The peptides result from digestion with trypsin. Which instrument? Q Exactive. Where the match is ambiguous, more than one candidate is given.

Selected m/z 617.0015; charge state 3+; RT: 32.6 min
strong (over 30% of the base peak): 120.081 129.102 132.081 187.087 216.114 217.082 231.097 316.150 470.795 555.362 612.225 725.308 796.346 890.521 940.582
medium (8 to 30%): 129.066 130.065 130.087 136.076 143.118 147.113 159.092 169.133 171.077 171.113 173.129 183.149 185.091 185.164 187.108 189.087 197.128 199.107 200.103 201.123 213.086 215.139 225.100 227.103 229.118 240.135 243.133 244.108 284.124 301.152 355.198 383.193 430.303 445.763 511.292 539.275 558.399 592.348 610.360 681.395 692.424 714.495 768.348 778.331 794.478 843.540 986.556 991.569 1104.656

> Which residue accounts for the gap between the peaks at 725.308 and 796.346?
Between the peaks lies a gap of 71.038, matching alanine (A), for which the residue mass is 71.037.

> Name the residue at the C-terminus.
K, that is, lysine.

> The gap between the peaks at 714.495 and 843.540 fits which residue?
Observed difference: 129.045. Matching residue: glutamate (E). Residue mass: 129.043.

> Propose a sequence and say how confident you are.
HSEEELAIPEGVKVAIK (90%)

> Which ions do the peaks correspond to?
y1 147.113; y4 430.303; y5 558.399; y7 714.495; y8 843.540; y9 940.582; y9 2+ 470.795; b2 225.100; b5 612.225; b6 725.308; b7 796.346; y1-H2O 129.102; y1-NH3 130.087; b7-H2O 778.331; a7 768.348; int(PEG) 284.124; int(PEGV) 383.193; int(PEGVKV) 610.360

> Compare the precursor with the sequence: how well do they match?
Calculated m/z: 617.0070; error: -9.0 ppm.

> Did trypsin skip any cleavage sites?
missed=1; after K13.

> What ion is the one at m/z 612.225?
mz=612.225; ion=b5; description=the first 5 residues (HSEEE), charge 1+